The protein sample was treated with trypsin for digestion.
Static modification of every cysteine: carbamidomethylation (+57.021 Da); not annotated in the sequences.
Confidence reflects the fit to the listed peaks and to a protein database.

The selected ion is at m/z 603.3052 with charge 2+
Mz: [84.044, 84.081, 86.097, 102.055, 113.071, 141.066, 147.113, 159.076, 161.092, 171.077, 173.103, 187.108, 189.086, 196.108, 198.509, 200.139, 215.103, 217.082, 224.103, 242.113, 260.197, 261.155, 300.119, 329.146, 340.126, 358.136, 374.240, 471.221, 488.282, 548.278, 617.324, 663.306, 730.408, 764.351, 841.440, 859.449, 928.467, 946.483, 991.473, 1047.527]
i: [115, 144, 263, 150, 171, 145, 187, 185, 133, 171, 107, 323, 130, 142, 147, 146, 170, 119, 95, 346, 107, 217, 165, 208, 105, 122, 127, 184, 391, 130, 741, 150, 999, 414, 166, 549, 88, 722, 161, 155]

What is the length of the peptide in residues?
11 amino acid residues.

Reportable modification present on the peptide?
Negative.

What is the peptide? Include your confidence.
GTTSEIENNIK (very strong, 99%)

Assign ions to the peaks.
84.044 is immonium E-H2O | 84.081 is immonium K-NH3 | 86.097 is immonium L/I | 102.055 is immonium E | 141.066 is b(2)-H2O | 147.113 is y(1) | 159.076 is b(2) | 161.092 is int(TS-CO) | 171.077 is int(TS-H2O) | 189.086 is int(TS) | 217.082 is int(SE) | 242.113 is b(3)-H2O | 260.197 is y(2) | 329.146 is b(4)-H2O | 340.126 is int(ENN-H2O) | 358.136 is int(ENN) | 374.240 is y(3) | 471.221 is int(IENN) | 488.282 is y(4) | 617.324 is y(5) | 730.408 is y(6) | 841.440 is y(7)-H2O | 859.449 is y(7) | 928.467 is y(8)-H2O | 946.483 is y(8) | 1047.527 is y(9)
Probable co-eluting peptide: DVNLTDSNATR, charge 2, m/z 603.29; its peaks: 215.103 is b(2) | 548.278 is y(5) | 663.306 is y(6) | 764.351 is y(7) | 991.473 is y(9)